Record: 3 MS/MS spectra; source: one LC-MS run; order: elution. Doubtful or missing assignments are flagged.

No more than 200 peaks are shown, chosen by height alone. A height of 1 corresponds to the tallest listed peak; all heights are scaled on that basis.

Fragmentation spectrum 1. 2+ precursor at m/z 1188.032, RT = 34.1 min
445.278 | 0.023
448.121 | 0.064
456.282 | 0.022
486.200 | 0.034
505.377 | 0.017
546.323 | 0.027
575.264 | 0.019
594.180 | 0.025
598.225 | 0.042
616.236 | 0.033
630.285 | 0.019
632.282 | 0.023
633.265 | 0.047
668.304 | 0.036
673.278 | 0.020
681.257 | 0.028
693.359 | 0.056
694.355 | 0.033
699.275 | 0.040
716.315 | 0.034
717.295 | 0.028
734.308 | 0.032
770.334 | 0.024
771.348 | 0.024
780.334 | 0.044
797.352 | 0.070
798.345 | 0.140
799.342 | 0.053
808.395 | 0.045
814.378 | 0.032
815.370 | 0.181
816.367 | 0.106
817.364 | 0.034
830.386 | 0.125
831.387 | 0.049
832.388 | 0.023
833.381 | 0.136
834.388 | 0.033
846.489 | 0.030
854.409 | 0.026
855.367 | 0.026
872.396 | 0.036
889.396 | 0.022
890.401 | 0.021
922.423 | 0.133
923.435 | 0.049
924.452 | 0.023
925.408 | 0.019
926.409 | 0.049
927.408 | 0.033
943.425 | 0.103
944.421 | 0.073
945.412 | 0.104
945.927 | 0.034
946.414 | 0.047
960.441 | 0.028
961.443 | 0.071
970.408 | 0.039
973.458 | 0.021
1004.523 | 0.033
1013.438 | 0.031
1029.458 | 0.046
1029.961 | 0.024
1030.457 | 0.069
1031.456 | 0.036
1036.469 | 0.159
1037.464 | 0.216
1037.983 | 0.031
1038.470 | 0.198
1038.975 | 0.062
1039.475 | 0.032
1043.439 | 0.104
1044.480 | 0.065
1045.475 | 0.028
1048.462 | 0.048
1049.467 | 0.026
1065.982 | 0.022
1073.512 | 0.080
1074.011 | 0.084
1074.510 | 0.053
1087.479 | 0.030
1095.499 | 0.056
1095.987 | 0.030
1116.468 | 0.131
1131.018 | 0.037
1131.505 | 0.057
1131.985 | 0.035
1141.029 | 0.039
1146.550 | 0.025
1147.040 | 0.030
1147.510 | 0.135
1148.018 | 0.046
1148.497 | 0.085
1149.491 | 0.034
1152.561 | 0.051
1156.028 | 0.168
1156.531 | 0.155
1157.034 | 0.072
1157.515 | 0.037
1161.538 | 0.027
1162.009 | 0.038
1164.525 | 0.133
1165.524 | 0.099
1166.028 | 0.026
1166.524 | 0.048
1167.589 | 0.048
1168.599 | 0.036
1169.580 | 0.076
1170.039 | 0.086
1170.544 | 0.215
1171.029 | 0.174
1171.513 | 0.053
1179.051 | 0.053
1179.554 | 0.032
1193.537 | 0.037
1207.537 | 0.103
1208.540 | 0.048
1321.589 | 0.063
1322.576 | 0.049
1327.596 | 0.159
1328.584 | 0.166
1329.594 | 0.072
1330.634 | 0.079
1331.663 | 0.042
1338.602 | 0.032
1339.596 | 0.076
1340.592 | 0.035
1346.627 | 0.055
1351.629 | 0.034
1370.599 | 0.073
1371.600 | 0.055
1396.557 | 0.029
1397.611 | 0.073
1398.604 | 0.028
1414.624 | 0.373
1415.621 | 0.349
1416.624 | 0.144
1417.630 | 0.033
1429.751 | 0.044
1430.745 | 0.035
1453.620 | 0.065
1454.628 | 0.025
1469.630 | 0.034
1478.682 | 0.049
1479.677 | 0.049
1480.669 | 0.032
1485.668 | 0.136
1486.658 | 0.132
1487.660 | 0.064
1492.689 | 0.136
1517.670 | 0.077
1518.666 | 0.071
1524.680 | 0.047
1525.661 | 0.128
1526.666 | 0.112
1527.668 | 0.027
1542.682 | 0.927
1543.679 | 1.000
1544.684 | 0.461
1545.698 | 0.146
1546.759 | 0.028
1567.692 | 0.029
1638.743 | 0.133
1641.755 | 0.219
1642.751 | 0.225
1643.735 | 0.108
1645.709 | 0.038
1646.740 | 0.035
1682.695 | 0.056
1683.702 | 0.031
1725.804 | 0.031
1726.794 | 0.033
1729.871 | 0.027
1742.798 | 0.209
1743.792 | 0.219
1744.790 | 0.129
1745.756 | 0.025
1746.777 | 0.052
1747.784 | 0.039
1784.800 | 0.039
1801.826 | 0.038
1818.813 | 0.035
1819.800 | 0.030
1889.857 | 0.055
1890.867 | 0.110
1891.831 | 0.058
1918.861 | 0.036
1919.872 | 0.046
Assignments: [(445.278, "y4"), (486.200, "b6"), (546.323, "y5"), (616.236, "b7-NH3"), (633.265, "b7"), (693.359, "y6"), (717.295, "b8-NH3"), (734.308, "b8"), (808.395, "y7"), (815.370, "b9-H2O"), (816.367, "b9-H2O isotope"), (817.364, "b9-H2O 2nd isotope"), (833.381, "b9"), (834.388, "b9 isotope"), (872.396, "b10-H2O"), (922.423, "y8"), (923.435, "y8 isotope"), (943.425, "b11-H2O"), (944.421, "b11-H2O isotope"), (961.443, "b11"), (1029.458, "y20-NH3 2+"), (1029.961, "y20-NH3 2+ isotope"), (1030.457, "b12-H2O"), (1031.456, "b12-H2O isotope"), (1036.469, "y9"), (1037.983, "y20 2+"), (1048.462, "b12"), (1049.467, "b12 isotope"), (1095.499, "y21 2+"), (1131.018, "y22 2+"), (1147.510, "y10-NH3"), (1156.028, "parent-CH4SO 2+"), (1156.531, "parent-CH4SO 2+ isotope"), (1157.034, "parent-CH4SO 2+ 2nd isotope"), (1164.525, "y10"), (1165.524, "y10 isotope"), (1166.524, "y10 2nd isotope"), (1193.537, "b13-H2O"), (1321.589, "b14-H2O"), (1322.576, "b14-NH3"), (1327.596, "y11"), (1339.596, "b14"), (1340.592, "b14 isotope"), (1397.611, "y12-NH3"), (1398.604, "y12-NH3 isotope"), (1414.624, "y12"), (1415.621, "y12 isotope"), (1416.624, "y12 2nd isotope"), (1417.630, "y12 3rd isotope"), (1453.620, "b15"), (1454.628, "b15 isotope"), (1478.682, "y14-CH4SO"), (1479.677, "y14-CH4SO isotope"), (1480.669, "y14-CH4SO 2nd isotope"), (1485.668, "y13"), (1524.680, "y14-H2O"), (1525.661, "y14-NH3"), (1526.666, "y14-NH3 isotope"), (1527.668, "y14-NH3 2nd isotope"), (1542.682, "y14"), (1543.679, "y14 isotope"), (1544.684, "y14 2nd isotope"), (1545.698, "y14 3rd isotope"), (1567.692, "b16"), (1641.755, "y15"), (1642.751, "y15 isotope"), (1682.695, "b17"), (1683.702, "b17 isotope"), (1725.804, "y16-NH3"), (1726.794, "y16-NH3 isotope"), (1742.798, "y16"), (1743.792, "y16 isotope"), (1744.790, "y16 2nd isotope"), (1889.857, "y17"), (1890.867, "y17 isotope")]
First choice: NAN[Deamidated]GGAFTVGASYQNNDM[Oxidation]TIANK - 55%; or N[Deamidated]ANGGAFTVGASYQNNDM[Oxidation]TIANK - 40%
Same sequence; the site is what is uncertain.

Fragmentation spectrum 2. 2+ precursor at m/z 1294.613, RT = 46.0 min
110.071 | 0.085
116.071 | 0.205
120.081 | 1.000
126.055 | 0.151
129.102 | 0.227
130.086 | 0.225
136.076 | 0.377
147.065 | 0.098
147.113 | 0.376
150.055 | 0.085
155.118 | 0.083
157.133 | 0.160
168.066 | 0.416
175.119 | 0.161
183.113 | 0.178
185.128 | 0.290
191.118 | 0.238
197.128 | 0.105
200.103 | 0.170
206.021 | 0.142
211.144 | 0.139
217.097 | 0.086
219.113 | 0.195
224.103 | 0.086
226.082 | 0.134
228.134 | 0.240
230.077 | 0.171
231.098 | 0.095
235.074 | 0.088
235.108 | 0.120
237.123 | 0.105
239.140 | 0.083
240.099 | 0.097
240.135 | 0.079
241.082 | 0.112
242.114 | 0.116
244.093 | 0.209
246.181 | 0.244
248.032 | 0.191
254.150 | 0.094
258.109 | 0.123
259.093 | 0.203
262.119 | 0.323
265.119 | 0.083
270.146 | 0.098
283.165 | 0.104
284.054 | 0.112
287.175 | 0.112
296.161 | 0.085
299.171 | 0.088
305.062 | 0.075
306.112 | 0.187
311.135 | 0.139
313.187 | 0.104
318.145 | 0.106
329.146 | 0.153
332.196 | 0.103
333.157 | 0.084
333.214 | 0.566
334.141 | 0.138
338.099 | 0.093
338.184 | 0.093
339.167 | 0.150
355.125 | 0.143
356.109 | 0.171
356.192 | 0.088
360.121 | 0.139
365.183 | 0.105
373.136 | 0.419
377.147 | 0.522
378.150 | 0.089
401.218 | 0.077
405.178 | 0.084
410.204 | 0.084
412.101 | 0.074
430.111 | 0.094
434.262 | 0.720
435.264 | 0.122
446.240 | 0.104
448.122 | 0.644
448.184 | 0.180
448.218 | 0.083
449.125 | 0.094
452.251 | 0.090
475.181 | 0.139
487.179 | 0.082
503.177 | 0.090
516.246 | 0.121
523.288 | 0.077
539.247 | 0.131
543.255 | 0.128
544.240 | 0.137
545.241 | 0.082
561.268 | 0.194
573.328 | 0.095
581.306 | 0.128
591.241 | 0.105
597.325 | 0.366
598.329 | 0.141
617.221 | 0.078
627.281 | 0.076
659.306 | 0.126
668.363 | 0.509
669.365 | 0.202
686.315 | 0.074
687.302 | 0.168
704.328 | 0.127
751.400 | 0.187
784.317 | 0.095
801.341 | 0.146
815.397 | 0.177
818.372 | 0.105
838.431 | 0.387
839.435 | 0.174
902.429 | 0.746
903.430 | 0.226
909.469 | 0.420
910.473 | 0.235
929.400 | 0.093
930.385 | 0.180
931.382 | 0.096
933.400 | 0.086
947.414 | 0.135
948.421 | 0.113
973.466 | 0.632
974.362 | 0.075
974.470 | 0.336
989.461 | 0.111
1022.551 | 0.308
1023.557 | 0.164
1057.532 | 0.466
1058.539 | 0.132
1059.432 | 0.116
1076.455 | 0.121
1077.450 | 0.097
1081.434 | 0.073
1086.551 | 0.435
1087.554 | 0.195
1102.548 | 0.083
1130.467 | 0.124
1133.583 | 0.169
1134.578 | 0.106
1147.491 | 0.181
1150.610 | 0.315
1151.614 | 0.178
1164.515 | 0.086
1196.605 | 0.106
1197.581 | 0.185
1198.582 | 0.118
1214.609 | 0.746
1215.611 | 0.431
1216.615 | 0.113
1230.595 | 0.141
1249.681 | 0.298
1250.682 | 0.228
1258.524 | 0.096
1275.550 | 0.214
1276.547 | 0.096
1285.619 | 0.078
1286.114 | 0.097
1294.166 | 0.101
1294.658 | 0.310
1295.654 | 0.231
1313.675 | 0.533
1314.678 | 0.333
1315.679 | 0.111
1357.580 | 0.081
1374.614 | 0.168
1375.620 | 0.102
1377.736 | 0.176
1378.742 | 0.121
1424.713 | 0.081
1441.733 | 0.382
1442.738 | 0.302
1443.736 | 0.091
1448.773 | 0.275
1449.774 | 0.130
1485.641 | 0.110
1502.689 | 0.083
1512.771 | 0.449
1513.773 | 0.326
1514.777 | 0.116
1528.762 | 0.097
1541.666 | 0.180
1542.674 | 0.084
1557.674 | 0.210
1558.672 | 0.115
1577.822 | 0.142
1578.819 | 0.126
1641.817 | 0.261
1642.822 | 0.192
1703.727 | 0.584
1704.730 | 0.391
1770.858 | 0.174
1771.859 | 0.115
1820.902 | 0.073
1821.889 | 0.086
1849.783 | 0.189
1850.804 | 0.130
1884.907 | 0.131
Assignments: [(120.081, "immonium F"), (129.102, "y1-H2O"), (130.086, "y1-NH3"), (136.076, "immonium Y"), (147.113, "y1"), (157.133, "a2"), (185.128, "b2"), (191.118, "internal AF-CO"), (200.103, "internal AQ"), (219.113, "internal AF"), (226.082, "internal NE-H2O"), (228.134, "internal QV"), (230.077, "internal ND"), (231.098, "internal DE[Methyl]-CO"), (235.074, "internal SM[Oxidation]"), (235.108, "internal AY"), (237.123, "internal YT-CO"), (240.099, "internal E[Methyl]N-H2O"), (241.082, "internal DE[Methyl]-H2O"), (244.093, "internal NE"), (246.181, "y2"), (258.109, "internal E[Methyl]N"), (259.093, "internal DE[Methyl]"), (262.119, "internal FN"), (265.119, "internal YT"), (299.171, "internal AQV"), (306.112, "internal ASM[Oxidation]"), (311.135, "internal EAQ-H2O"), (313.187, "internal QLA"), (329.146, "internal EAQ"), (332.196, "b3"), (333.157, "internal AFN"), (333.214, "y3"), (355.125, "internal NDE[Methyl]-H2O"), (356.192, "internal QVQ"), (373.136, "internal NDE[Methyl]"), (377.147, "internal FND"), (378.150, "internal FND isotope"), (434.262, "y4"), (435.264, "y4 isotope"), (446.240, "b4"), (448.184, "internal AFND"), (487.179, "internal NDE[Methyl]N"), (543.255, "b5-H2O"), (544.240, "b5-NH3"), (545.241, "b5-NH3 isotope"), (561.268, "b5"), (597.325, "y5"), (598.329, "y5 isotope"), (668.363, "y6"), (669.365, "y6 isotope"), (686.315, "b6-H2O"), (687.302, "b6-NH3"), (704.328, "b6"), (751.400, "y7-CH4SO"), (801.341, "b7-NH3"), (815.397, "y7"), (818.372, "b7"), (838.431, "y8-CH4SO"), (839.435, "y8-CH4SO isotope"), (902.429, "y8"), (903.430, "y8 isotope"), (909.469, "y9-CH4SO"), (910.473, "y9-CH4SO isotope"), (929.400, "b8-H2O"), (930.385, "b8-NH3"), (931.382, "b8-NH3 isotope"), (947.414, "b8"), (948.421, "b8 isotope"), (973.466, "y9"), (974.470, "y9 isotope"), (1022.551, "y10-CH4SO"), (1023.557, "y10-CH4SO isotope"), (1059.432, "b9-NH3"), (1076.455, "b9"), (1077.450, "b9 isotope"), (1086.551, "y10"), (1087.554, "y10 isotope"), (1130.467, "b10-NH3"), (1147.491, "b10"), (1150.610, "y11-CH4SO"), (1151.614, "y11-CH4SO isotope"), (1196.605, "y11-H2O"), (1197.581, "y11-NH3"), (1198.582, "y11-NH3 isotope"), (1214.609, "y11"), (1215.611, "y11 isotope"), (1216.615, "y11 2nd isotope"), (1249.681, "y12-CH4SO"), (1250.682, "y12-CH4SO isotope"), (1258.524, "b11-NH3"), (1275.550, "b11"), (1276.547, "b11 isotope"), (1285.619, "parent-H2O 2+"), (1286.114, "parent-H2O 2+ isotope"), (1313.675, "y12"), (1314.678, "y12 isotope"), (1315.679, "y12 2nd isotope"), (1357.580, "b12-NH3"), (1374.614, "b12"), (1375.620, "b12 isotope"), (1377.736, "y13-CH4SO"), (1378.742, "y13-CH4SO isotope"), (1424.713, "y13-NH3"), (1441.733, "y13"), (1442.738, "y13 isotope"), (1443.736, "y13 2nd isotope"), (1448.773, "y14-CH4SO"), (1449.774, "y14-CH4SO isotope"), (1485.641, "b13-NH3"), (1502.689, "b13"), (1512.771, "y14"), (1513.773, "y14 isotope"), (1514.777, "y14 2nd isotope"), (1577.822, "y15-CH4SO"), (1578.819, "y15-CH4SO isotope"), (1641.817, "y15"), (1642.822, "y15 isotope"), (1770.858, "y16"), (1771.859, "y16 isotope"), (1820.902, "y17-CH4SO"), (1884.907, "y17")]
First choice: LAFNDE[Methyl]NEEAQVQLASM[Oxidation]AYTSVK - 90%

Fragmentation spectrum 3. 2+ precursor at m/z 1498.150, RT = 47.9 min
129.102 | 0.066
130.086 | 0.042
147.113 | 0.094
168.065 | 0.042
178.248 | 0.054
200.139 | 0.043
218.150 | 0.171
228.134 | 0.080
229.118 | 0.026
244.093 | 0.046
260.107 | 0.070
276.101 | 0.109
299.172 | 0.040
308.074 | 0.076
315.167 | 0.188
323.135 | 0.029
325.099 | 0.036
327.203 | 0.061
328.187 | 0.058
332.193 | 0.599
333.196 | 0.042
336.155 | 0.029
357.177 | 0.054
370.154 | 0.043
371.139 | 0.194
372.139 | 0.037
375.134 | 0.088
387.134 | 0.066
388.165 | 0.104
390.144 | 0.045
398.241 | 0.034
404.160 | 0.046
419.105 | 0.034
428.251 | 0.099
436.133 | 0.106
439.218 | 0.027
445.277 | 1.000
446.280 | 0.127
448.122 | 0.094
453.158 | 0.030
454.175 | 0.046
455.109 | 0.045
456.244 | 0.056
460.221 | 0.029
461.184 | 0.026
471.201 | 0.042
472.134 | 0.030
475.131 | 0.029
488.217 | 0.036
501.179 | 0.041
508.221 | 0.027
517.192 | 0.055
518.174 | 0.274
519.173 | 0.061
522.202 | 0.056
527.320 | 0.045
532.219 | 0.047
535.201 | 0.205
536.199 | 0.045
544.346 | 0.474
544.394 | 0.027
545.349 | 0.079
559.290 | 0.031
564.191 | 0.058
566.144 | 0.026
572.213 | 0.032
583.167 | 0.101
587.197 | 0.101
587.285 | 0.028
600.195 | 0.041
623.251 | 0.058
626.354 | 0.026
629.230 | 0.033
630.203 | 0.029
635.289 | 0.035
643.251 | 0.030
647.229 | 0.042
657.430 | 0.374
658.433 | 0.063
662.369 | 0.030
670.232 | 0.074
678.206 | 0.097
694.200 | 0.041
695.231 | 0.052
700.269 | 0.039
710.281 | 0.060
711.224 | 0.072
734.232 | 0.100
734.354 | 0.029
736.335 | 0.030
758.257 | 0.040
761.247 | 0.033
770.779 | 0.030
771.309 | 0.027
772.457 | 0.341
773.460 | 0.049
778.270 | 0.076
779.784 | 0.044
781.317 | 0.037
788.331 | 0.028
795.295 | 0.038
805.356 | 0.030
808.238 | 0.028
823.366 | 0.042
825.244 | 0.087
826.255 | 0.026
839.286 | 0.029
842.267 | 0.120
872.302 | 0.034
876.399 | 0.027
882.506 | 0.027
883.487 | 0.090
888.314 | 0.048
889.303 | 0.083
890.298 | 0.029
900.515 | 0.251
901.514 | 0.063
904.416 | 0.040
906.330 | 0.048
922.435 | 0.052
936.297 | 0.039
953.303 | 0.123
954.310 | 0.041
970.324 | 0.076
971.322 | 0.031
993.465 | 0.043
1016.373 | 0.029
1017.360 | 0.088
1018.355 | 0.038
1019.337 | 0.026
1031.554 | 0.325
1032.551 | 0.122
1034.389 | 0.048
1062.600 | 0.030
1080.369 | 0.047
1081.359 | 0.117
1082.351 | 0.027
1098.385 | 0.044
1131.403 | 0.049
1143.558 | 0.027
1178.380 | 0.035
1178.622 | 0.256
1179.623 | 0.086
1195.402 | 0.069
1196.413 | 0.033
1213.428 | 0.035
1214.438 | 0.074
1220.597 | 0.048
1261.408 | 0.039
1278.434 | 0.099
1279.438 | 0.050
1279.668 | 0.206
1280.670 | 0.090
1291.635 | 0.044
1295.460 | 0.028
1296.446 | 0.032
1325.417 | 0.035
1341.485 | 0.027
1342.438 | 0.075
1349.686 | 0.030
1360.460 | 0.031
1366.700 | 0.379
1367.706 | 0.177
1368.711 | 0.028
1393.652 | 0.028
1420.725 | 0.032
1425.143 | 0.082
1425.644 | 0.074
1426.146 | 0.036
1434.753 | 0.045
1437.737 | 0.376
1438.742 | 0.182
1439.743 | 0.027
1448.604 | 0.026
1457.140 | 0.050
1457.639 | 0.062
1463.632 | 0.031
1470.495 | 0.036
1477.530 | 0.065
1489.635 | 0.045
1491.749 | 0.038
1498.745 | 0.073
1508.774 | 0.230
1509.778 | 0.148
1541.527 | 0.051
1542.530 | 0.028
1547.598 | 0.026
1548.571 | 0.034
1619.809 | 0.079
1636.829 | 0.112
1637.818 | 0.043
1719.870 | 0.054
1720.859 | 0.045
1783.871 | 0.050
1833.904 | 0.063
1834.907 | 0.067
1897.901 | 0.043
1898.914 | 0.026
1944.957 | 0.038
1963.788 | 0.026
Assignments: [(129.102, "y1-H2O"), (130.086, "y1-NH3"), (147.113, "y1"), (200.139, "y2-H2O"), (218.150, "y2"), (228.134, "internal LN"), (229.118, "internal DL"), (244.093, "internal QD"), (260.107, "b2"), (276.101, "internal M[Oxidation]Q"), (299.172, "internal LNA"), (315.167, "y3-NH3"), (327.203, "internal VLN"), (328.187, "internal DLV"), (332.193, "y3"), (333.196, "y3 isotope"), (336.155, "internal STF"), (357.177, "internal QDL"), (370.154, "b3-H2O"), (371.139, "b3-NH3"), (372.139, "b3-NH3 isotope"), (375.134, "internal MQD"), (388.165, "b3"), (390.144, "internal QNM[Oxidation]"), (398.241, "internal VLNA"), (428.251, "y4-NH3"), (445.277, "y4"), (446.280, "y4 isotope"), (455.109, "internal M[Dioxidation]C[Carbamidomethyl]M"), (456.244, "internal QDLV"), (461.184, "internal NM[Oxidation]QA"), (488.217, "internal MQDL"), (508.221, "internal TFMQ"), (522.202, "internal FMQD"), (527.320, "y5-NH3"), (544.346, "y5"), (545.349, "y5 isotope"), (583.167, "internal MQM[Dioxidation]C[Carbamidomethyl]"), (657.430, "y6"), (658.433, "y6 isotope"), (694.200, "b5-NH3"), (711.224, "b5"), (772.457, "y7"), (773.460, "y7 isotope"), (825.244, "b6-NH3"), (826.255, "b6-NH3 isotope"), (842.267, "b6"), (882.506, "y8-H2O"), (883.487, "y8-NH3"), (900.515, "y8"), (901.514, "y8 isotope"), (953.303, "b7-NH3"), (954.310, "b7-NH3 isotope"), (970.324, "b7"), (971.322, "b7 isotope"), (1031.554, "y9"), (1032.551, "y9 isotope"), (1080.369, "b8-H2O"), (1081.359, "b8-NH3"), (1098.385, "b8"), (1178.622, "y10"), (1179.623, "y10 isotope"), (1195.402, "b9-NH3"), (1196.413, "b9-NH3 isotope"), (1279.668, "y11"), (1280.670, "y11 isotope"), (1295.460, "b10-CH4SO"), (1342.438, "b10-NH3"), (1349.686, "y12-NH3"), (1366.700, "y12"), (1367.706, "y12 isotope"), (1368.711, "y12 2nd isotope"), (1420.725, "y13-NH3"), (1437.737, "y13"), (1438.742, "y13 isotope"), (1439.743, "y13 2nd isotope"), (1470.495, "b11-NH3"), (1489.635, "parent-NH3 2+"), (1491.749, "y14-NH3"), (1508.774, "y14"), (1509.778, "y14 isotope"), (1541.527, "b12-NH3"), (1542.530, "b12-NH3 isotope"), (1619.809, "y15-NH3"), (1636.829, "y15"), (1719.870, "y16-CH4SO"), (1720.859, "y16-CH4SO isotope"), (1783.871, "y16"), (1897.901, "y17"), (1898.914, "y17 isotope")]
First choice: QMQM[Dioxidation]C[Carbamidomethyl]MQQNM[Oxidation]QAASTFMQDLVLNAK - 90%

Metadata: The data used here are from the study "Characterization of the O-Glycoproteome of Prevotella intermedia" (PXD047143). The biological material was derived from Prevotella intermedia ATCC 25611 = DSM 20706. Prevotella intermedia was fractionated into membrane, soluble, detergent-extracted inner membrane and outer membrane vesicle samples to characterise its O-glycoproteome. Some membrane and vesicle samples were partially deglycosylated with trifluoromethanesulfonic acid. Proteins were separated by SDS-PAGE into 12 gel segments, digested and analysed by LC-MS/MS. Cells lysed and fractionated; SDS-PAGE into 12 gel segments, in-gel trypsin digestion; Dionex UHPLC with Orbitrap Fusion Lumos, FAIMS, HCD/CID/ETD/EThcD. Sample details: strain: ATCC 25611. For digestion, trypsin was used. Acquired on Orbitrap Fusion Lumos.